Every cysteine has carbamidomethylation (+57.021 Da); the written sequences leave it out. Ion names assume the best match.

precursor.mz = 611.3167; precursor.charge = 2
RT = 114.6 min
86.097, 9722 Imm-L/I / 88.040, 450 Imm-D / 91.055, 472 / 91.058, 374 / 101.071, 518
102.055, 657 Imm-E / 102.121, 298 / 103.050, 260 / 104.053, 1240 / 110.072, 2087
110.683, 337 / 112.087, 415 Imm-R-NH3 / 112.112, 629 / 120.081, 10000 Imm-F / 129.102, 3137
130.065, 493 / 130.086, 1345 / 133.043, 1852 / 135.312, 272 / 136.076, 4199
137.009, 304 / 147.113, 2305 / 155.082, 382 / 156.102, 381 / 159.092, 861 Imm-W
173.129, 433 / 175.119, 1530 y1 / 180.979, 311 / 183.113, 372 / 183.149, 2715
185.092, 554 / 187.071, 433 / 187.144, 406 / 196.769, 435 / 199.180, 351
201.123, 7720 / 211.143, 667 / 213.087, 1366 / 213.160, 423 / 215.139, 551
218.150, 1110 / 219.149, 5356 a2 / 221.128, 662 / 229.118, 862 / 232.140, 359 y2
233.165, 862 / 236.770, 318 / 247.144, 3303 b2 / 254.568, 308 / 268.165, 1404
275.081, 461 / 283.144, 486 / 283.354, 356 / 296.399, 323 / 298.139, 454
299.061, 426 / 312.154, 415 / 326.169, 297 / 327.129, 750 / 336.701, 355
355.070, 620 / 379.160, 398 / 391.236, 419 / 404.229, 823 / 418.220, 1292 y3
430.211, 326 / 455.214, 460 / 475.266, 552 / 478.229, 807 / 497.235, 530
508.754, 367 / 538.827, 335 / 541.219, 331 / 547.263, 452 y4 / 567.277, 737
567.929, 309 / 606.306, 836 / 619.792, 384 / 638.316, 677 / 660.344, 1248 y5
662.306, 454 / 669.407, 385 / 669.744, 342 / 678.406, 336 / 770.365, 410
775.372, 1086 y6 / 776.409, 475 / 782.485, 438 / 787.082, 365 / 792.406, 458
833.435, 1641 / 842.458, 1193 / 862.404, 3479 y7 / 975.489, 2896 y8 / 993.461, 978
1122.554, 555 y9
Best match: VFLSDLEWGR, confident
Molecular formula: C57H84N14O16 | Calculated mass: 1220.6190 Da | Backbone bonds with an ion: 9 of 9 | Source protein: NACHT domain-containing protein (nlrx1, A0A8P4FXS9) | Neutral mass: 1220.619 Da | Residues whose order the peaks leave open: none
Likely interfering peptide: DICGGLMAWAK, 2+, precursor 611.29. Ions: y1 147.11, y2 218.15, b2 229.12, y3 404.23, y4 475.27, y5 606.31, y7 776.41, y8 833.44, y9 993.46

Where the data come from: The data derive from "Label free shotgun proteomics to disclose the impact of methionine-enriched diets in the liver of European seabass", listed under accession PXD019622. The specimen is from Dicentrarchus labrax. Digest: trypsin. MS/MS acquired on Q Exactive.